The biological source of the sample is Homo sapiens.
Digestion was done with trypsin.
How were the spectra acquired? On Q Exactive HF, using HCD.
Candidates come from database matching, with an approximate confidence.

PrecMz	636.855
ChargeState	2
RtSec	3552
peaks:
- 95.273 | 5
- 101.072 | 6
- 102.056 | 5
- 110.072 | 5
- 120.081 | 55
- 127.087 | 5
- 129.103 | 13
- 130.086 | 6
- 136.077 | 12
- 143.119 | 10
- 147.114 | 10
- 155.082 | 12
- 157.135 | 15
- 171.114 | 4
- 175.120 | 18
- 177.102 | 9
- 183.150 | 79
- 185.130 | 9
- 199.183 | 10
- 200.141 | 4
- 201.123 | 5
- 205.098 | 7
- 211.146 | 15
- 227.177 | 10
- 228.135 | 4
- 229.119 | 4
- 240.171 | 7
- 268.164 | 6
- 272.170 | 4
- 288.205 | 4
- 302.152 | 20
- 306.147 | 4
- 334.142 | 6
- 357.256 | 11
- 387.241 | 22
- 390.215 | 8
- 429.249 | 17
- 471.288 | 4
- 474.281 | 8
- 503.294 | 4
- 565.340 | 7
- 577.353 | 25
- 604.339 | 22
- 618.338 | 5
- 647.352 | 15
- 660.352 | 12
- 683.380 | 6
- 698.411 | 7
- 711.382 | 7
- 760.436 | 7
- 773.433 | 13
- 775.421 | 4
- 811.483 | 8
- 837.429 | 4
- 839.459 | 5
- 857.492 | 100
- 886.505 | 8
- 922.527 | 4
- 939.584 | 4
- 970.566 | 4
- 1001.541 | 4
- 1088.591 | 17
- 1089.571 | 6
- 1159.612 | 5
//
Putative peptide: LASDLLE[Carbamidomethyl]WIR - good
Calculated monoisotopic mass: 1271.6874 Da
Matched intensity: 15%
Cleavages seen: 9 of 9
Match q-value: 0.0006
Assigned peaks: [(157.135, "a2"), (175.120, "y1"), (185.130, "b2"), (288.205, "y2"), (474.281, "y3"), (660.352, "y4"), (773.433, "y5"), (886.505, "y6"), (1001.541, "y7"), (1088.591, "y8"), (1159.612, "y9")]